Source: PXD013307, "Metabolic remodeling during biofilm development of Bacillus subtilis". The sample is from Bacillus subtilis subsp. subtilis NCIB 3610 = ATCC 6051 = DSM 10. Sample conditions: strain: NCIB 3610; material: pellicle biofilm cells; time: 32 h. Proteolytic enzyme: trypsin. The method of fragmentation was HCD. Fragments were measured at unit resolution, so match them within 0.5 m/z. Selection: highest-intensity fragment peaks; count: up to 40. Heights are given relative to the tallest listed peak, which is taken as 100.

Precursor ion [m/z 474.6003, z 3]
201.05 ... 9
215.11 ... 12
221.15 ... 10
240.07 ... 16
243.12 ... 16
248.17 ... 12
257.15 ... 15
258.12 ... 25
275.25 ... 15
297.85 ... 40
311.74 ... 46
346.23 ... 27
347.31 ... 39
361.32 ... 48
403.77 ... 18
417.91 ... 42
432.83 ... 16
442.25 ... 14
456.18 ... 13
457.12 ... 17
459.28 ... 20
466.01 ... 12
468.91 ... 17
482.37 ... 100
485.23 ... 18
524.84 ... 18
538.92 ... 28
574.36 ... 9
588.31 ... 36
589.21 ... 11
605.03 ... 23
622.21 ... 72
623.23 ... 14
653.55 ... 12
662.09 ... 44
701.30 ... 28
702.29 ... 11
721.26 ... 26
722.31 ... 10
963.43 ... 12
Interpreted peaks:
- 482.37: b8++
- 622.21: b5
- 361.32: b6++
- 311.74: b5++
- 662.09: y11++
- 417.91: b7++
- 588.31: y5
- 701.30: y6
- 346.23: y3
- 721.26: b6
- 258.12: y2-NH3
- 605.03: y10++
- 459.28: y4
- 403.77: y10+++
- 485.23: b4
- 468.91: precursor-H2O+++
- 243.12: b4++
- 275.25: y2
- 257.15: y2-H2O
- 442.25: y4-NH3
- 623.23: b5 13C
- 963.43: b8
- 589.21: y5 13C
- 702.29: y6 13C
- 722.31: b6 13C
- 574.36: b10++
Best match: VNDRHVIEIAQK
Estimated confidence: 0.99
Chemical formula: C61H104N20O19; Monoisotopic mass: 1420.7787 Da; Precursor error: +0.3 ppm; Share of listed intensity explained: 74%; Backbone bonds with an ion: 9 of 11; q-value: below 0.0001; Organism: Bacillus subtilis; Order not fixed by the main ion series: D3-R4, Q11-K12